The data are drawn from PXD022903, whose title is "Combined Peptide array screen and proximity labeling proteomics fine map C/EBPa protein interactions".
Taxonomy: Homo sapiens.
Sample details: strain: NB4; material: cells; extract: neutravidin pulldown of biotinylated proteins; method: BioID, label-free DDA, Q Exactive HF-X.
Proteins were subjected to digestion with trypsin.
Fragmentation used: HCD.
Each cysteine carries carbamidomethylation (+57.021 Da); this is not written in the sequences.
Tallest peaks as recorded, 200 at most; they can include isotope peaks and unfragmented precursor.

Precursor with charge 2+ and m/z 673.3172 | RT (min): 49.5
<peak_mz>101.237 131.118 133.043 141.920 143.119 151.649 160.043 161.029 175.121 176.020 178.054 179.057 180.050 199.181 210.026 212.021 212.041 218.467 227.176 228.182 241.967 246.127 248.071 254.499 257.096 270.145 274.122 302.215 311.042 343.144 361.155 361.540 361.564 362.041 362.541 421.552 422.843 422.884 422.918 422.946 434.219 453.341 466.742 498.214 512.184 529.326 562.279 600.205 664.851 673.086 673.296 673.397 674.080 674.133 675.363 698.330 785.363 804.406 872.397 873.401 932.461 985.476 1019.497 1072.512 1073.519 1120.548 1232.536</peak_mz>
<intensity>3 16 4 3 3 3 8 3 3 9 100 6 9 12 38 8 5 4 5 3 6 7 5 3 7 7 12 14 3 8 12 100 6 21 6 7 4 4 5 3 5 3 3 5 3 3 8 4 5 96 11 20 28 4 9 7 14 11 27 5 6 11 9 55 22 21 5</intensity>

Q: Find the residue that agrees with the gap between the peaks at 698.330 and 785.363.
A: The gap equals 87.033 and corresponds to serine (S), which has a residue mass of 87.032.

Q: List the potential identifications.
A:
- ICSLSSSLYCR (0.99)

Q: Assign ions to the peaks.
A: 133.043 imm C(cam), 175.121 y1, 246.127 a2, 274.122 b2, 343.144 b3-H2O, 361.155 b3, 498.214 y3, 698.330 y5, 785.363 y6, 872.397 y7, 873.401 y7 13C, 985.476 y8, 1072.512 y9, 1073.519 y9 13C, 1232.536 y10
Probably mixed in: LLTSQELQMQR (2+, m/z 673.86): 227.176 b2, 434.219 y3, 562.279 y4, 675.363 y5, 804.406 y6, 932.461 y7, 1019.497 y8, 1120.548 y9